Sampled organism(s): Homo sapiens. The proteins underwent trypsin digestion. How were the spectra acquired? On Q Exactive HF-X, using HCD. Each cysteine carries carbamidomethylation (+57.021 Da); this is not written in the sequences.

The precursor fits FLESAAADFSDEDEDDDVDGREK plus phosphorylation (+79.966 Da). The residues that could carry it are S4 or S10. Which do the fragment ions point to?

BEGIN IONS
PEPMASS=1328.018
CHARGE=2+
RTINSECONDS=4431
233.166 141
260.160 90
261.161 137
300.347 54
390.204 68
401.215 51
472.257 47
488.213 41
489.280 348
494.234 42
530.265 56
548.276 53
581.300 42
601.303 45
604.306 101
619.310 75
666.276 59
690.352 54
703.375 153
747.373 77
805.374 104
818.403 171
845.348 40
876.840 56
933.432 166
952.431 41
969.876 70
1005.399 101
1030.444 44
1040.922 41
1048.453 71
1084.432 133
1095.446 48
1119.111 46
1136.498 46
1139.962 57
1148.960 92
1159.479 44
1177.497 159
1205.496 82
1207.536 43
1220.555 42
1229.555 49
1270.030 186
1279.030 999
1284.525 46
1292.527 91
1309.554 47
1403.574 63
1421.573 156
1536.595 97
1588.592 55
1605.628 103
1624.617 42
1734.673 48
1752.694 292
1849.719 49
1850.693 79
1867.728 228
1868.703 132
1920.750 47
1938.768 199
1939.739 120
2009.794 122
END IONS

Placement on S10 fits b(6) at 619.310, b(7) at 690.352 and b(8) at 805.374; placement on S4 does not. The site of modification is S10; the peptide is FLESAAADFS(+79.97)DEDEDDDVDGREK.

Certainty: confident, 99%
Matched peaks: 233.166 a(2); 261.161 b(2); 390.204 b(3); 472.257 y(4)-NH3; 489.280 y(4); 530.265 b(5)-H2O; 548.276 b(5); 601.303 b(6)-H2O; 604.306 y(5); 619.310 b(6); 690.352 b(7); 703.375 y(6); 805.374 b(8); 818.403 y(7); 876.840 y(15)-H3PO4 2+; 933.432 y(8); 969.876 y(17)-H3PO4 2+; 1005.399 y(18)-H3PO4 2+; 1030.444 y(9)-H2O; 1040.922 y(19)-H3PO4 2+; 1048.453 y(9); 1084.432 y(20)-H3PO4 2+; 1136.498 b(11)-H3PO4; 1148.960 y(21)-H3PO4 2+; 1159.479 y(10)-H2O; 1177.497 y(10); 1205.496 y(22)-H3PO4 2+; 1279.030 prec-H3PO4 2+; 1292.527 y(11); 1421.573 y(12); 1536.595 y(13); 1605.628 y(14)-H3PO4; 1752.694 y(15)-H3PO4; 1867.728 y(16)-H3PO4; 1938.768 y(17)-H3PO4; 2009.794 y(18)-H3PO4